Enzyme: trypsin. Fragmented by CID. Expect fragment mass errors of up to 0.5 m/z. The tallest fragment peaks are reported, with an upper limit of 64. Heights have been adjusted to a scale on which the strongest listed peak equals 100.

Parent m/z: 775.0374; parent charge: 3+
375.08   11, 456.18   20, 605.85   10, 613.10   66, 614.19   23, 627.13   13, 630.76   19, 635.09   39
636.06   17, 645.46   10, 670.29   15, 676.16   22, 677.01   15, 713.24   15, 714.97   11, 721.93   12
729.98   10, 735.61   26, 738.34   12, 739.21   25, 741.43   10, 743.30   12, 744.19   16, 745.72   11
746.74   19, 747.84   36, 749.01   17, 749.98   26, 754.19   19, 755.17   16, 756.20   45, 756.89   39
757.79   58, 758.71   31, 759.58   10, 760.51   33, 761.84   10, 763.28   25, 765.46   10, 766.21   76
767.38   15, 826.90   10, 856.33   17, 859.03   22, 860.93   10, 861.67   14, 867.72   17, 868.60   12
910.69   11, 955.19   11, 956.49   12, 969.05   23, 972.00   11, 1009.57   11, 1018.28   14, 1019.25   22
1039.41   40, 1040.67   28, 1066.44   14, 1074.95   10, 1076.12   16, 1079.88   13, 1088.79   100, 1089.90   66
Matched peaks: y3 +EVK 375.08, y15^2+ 867.72, b18^2+ 1039.41, b19^2+ +V 1088.79
Sequences that fit:
#1 [Formyl]-LPM[Oxidation]FGC[Carbamidomethyl]TDASQVLNELQEVK, probability 0.35
#2 another sequence or form, probability 0.65